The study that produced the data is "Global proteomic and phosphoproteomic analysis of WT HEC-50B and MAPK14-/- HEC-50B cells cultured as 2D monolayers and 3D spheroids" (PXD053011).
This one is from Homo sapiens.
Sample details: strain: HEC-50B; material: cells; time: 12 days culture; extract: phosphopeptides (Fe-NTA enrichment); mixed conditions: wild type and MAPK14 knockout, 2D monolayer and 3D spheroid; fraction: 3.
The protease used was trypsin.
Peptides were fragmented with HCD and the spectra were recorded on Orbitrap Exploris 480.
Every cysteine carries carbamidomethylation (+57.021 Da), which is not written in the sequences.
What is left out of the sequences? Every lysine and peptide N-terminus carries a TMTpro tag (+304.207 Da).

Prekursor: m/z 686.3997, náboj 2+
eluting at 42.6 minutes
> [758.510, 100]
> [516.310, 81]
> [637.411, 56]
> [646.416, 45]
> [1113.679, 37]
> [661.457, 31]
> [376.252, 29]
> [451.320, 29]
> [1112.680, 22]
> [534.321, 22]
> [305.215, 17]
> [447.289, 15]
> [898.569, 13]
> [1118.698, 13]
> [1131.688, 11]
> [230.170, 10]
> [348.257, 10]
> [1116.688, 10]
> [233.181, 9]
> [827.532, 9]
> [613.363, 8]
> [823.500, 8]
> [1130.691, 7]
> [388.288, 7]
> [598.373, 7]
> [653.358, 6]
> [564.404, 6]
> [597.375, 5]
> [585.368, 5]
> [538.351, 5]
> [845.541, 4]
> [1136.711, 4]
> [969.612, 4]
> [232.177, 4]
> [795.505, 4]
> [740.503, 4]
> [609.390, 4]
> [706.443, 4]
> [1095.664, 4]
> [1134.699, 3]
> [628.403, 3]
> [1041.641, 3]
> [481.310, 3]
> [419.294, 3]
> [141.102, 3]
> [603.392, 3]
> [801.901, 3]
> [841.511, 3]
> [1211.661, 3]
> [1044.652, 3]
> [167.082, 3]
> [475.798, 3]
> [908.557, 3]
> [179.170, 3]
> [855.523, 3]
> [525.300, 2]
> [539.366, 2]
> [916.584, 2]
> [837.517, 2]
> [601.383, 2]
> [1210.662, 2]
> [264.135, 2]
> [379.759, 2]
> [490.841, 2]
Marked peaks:
- 451.320: y1
- 564.404: y2
- 661.457: y3
- 758.510: y4
- 379.759: y4²⁺
- 376.252: b1
- 447.289: b2
- 740.503: y4-H2O
- 827.532: y5-H3PO4
- 898.569: y6-H3PO4
- 516.310: b3-H3PO4
- 613.363: b4-H3PO4
- 823.500: b6-H3PO4
- 348.257: a1
- 419.294: a2
- 637.411: parent-H3PO4²⁺
- 305.215: cleaved tag
Candidates, best first:
- AAS(ph)PPLK: very high
Monoisotopic mass: 1370.7820 Da | Precursor mass error: +2.1 ppm | Explained intensity: 57% | Bond coverage: 6 of 6 | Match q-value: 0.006 | Taxon: Homo sapiens | Order not shown by the fragments: none